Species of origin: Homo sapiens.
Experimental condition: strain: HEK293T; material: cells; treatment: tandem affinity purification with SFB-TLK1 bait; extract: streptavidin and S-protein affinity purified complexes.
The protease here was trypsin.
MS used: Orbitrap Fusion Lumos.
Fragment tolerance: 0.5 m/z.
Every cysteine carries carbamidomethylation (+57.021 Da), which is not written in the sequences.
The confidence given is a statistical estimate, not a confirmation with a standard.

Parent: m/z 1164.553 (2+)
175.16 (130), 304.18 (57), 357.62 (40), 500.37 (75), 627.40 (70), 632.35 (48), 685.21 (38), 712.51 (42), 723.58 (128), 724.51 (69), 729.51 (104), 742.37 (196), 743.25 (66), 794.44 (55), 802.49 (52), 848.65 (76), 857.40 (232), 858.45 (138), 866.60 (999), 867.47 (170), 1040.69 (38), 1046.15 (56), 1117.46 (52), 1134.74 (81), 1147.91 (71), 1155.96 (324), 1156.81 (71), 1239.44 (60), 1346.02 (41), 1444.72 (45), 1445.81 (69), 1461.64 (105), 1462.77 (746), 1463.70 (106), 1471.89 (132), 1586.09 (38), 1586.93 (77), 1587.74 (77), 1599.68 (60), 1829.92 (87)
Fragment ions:
- y1, 175.16
- y2, 304.18
- y5, 632.35
- y6, 729.51
- y7, 866.60
- y12, 1471.89
- y13, 1586.93
- b5, 627.40
- b6, 742.37
- b7, 857.40
- b12, 1462.77
- b13, 1599.68
- y6-NH3, 712.51
- y7-H2O, 848.65
- b12-H2O, 1444.72
- b12-NH3, 1445.81
- prec-H2O^2, 1155.96
- b6 13C, 743.25
- b7 13C, 858.45
- y7 13C, 867.47
- b12 13C, 1463.70
- y13 13C, 1587.74
Putative peptide: RINNEDN(deam)SQFKDHPTLNER
Confidence: highly likely, 90%
Molecular formula: C96H150N32O36; Protein match: Serine/threonine-protein kinase tousled-like 1 (TLK1, Q9UKI8); Position in protein: 437-455; Species: Homo sapiens